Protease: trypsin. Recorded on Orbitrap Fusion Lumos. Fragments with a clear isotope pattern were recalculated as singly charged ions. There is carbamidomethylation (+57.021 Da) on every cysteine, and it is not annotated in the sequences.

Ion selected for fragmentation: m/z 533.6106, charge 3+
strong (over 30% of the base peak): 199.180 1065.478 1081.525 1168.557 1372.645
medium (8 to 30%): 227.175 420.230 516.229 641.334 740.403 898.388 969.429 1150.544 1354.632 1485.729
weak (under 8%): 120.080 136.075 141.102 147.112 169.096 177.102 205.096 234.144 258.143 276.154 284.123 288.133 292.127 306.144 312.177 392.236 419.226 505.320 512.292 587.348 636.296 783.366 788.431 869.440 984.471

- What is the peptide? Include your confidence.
  - IIGFSPDEVESIHR	99%

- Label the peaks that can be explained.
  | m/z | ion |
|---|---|
| 120.08 | imm. F |
| 177.10 | int GF-CO |
| 199.18 | a2 |
| 205.10 | int GF |
| 227.18 | b2 |
| 292.13 | int GFS |
| 312.18 | y2 |
| 512.29 | y4 |
| 641.33 | y5 |
| 740.40 | y6 |
| 869.44 | y7 |
| 984.47 | y8 |
| 1081.53 | y9 |
| 1150.54 | y10-H2O |
| 1168.56 | y10 |
| 1354.63 | y12-H2O |
| 1372.65 | y12 |
| 1485.73 | y13 |

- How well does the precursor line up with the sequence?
  Theory gives m/z 533.6106; the error is then 0.0 ppm.

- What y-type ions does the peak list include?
  y2, y4, y5, y6, y7, y8, y9, y10, y12 and y13.

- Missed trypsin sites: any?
  Missed cleavages: none.